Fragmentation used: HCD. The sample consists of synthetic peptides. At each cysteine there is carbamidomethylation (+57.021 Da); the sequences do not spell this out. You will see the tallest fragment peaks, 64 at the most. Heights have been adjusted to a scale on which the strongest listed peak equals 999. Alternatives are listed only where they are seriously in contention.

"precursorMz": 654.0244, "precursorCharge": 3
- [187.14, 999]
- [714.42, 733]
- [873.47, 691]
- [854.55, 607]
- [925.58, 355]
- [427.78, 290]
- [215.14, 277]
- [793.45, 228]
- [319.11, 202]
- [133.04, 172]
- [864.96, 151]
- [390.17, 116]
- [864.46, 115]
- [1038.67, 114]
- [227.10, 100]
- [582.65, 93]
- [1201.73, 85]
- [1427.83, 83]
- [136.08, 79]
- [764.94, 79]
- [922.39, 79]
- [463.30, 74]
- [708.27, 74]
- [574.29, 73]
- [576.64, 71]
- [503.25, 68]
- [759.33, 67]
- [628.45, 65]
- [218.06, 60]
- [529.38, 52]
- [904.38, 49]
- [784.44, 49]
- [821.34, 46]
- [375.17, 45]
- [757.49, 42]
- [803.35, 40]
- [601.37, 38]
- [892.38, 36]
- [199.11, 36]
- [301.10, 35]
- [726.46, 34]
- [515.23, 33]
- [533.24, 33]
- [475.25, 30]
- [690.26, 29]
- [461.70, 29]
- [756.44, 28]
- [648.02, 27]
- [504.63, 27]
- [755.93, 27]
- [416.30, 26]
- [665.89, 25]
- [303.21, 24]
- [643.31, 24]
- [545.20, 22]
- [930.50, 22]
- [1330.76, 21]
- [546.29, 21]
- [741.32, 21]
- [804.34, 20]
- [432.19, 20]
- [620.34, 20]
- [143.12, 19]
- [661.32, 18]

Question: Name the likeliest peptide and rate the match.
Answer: TLCGTPEYIAPEVLLRK
Confidence in the match: 99%

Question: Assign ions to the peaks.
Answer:
303.21	y2
416.30	y3
529.38	y4
628.45	y5
757.49	y6
854.55	y7
427.78	y7++
925.58	y8
463.30	y8++
1038.67	y9
1201.73	y10
601.37	y10++
1330.76	y11
665.89	y11++
1427.83	y12
714.42	y12++
764.94	y13++
793.45	y14++
873.47	y15++
582.65	y15+++
620.34	y16+++
215.14	b2
375.17	b3
432.19	b4
533.24	b5
759.33	b7
922.39	b8
755.93	y13-H2O++
784.44	y14-H2O++
864.46	y15-H2O++
515.23	b5-H2O
741.32	b7-H2O
904.38	b8-H2O
187.14	a2
648.02	parent-H2O+++
199.11	int TP
218.06	int CG
227.10	int PE
301.10	int CGT-H2O
319.11	int CGT
390.17	int PEY
503.25	int PEYI
574.29	int PEYIA
133.04	imm(C(cam))
136.08	imm(Y)
756.44	y13-H2O++ iso1
864.96	y15-H2O++ iso1